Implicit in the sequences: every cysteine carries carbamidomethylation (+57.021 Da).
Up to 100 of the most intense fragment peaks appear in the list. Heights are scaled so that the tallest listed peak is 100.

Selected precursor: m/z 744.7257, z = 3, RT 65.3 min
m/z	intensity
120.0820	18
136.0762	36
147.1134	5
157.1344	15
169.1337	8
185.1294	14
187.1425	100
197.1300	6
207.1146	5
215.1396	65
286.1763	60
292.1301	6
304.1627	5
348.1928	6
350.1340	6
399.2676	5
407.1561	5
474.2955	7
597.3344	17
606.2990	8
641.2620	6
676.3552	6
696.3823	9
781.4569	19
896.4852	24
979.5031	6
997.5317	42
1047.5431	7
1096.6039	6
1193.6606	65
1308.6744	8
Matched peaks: 120.0820 -> Imm-F | 136.0762 -> Imm-Y | 147.1134 -> y1 | 157.1344 -> internal-IA-CO | 185.1294 -> internal-IA | 187.1425 -> a2 | 197.1300 -> b2-H2O | 215.1396 -> b2 | 286.1763 -> b3 | 292.1301 -> internal-YAG | 348.1928 -> internal-AIY | 350.1340 -> internal-SFD | 399.2676 -> b4 | 407.1561 -> internal-GSFD | 474.2955 -> y4 | 597.3344 -> y11++ | 781.4569 -> y7 | 896.4852 -> y8 | 997.5317 -> y9 | 1096.6039 -> y10 | 1193.6606 -> y11 | 1308.6744 -> y12
Likeliest peptide: TIAIYAGSFDPVTN[Deamidated]GHIDVLK
P(correct): 99%
Could also be: none found
Intensity explained: 90%
Bonds covered: 11 of 20
Species: Brucella abortus
Observed mass: 2231.155 Da
Residues the ladder does not order: T1-I2, Y5-F9, G15-I17, D18-L20

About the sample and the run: Species sampled: Brucella abortus. Sample details: strain: 104-M; material: cells. Digestion protease: trypsin. Run on Q Exactive.